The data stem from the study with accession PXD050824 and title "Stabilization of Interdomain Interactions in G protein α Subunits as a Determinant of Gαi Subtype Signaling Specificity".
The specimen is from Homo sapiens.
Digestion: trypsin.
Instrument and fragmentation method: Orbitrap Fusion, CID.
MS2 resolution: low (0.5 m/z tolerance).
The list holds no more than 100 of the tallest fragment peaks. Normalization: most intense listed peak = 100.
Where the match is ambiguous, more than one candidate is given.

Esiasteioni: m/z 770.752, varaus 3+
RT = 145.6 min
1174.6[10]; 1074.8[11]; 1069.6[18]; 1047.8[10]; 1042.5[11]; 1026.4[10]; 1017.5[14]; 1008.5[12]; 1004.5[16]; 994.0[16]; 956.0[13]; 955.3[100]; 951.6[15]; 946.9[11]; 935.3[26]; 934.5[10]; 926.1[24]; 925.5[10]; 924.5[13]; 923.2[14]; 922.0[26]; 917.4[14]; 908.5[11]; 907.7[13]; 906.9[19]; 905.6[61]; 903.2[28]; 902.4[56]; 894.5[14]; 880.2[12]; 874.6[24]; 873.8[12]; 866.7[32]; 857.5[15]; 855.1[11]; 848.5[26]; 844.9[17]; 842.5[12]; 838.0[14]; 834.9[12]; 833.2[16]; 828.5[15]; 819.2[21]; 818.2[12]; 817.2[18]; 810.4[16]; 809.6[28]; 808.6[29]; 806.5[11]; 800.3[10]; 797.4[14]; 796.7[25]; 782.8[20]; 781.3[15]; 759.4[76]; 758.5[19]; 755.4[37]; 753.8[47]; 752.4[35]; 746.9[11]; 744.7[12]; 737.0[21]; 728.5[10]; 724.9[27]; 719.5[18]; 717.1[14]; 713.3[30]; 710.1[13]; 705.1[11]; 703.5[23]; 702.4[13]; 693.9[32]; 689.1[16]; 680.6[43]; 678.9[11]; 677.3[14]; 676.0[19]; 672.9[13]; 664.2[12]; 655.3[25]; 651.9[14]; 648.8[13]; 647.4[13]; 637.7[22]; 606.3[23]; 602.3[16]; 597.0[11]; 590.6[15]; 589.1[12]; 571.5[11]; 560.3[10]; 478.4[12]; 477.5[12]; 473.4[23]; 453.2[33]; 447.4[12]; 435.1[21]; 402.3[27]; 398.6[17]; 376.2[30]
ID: [+42.0106]-MDLPVGPGAAGPSNVPAFLTK[+229.1629]
Assignment confidence: almost certain
Chemical formula: C102[13C]4H169N24[15N]O30S
Calculated monoisotopic mass: 2309.2292 Da
Backbone bonds with an ion: 11 of 20
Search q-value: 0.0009
Stretches of unproven order: M1-L3, P4-G6, G8-A10, P12-S13, N14-V15, A17-F18
Labelled peaks: 376.2 [y1] | 402.3 [b3] | 477.5 [y2] | 590.6 [y3] | 597.0 [b13^2+] | 655.3 [b6] | 680.6 [y11^2+] | 703.5 [b15^2+] | 752.4 [b7] | 808.6 [y5] | 828.5 [y15^2+] | 905.6 [y6] | 951.6 [b10] | 955.3 [y18^2+] | 1008.5 [b11]